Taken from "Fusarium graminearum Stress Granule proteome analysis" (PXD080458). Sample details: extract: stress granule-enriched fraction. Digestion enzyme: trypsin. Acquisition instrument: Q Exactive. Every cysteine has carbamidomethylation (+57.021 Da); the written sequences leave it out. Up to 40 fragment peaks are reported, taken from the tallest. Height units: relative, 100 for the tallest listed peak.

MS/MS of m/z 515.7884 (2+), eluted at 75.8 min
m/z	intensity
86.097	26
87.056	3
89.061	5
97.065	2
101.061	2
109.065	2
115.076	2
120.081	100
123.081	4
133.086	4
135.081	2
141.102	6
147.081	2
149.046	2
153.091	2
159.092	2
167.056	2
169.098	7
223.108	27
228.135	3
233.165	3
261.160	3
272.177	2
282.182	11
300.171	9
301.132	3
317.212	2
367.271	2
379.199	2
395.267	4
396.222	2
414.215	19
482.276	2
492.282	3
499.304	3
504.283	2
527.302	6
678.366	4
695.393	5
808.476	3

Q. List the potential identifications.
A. {"LWNLPALFG": "95%"}

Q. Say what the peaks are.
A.
- 223.108: y2
- 504.283: y5
- 300.171: b2
- 414.215: b3
- 527.302: b4
- 695.393: b6
- 808.476: b7
- 678.366: b6-NH3
- 272.177: a2
- 499.304: a4
- 141.102: int. PA-CO
- 169.098: int. PA
- 228.135: int. NL
- 233.165: int. LF-CO
- 261.160: int. LF
- 282.182: int. LPA
- 301.132: int. WN
- 395.267: int. LPAL
- 86.097: imm L/I
- 87.056: imm N
- 120.081: imm F
- 159.092: imm W

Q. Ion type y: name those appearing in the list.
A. y2 and y5.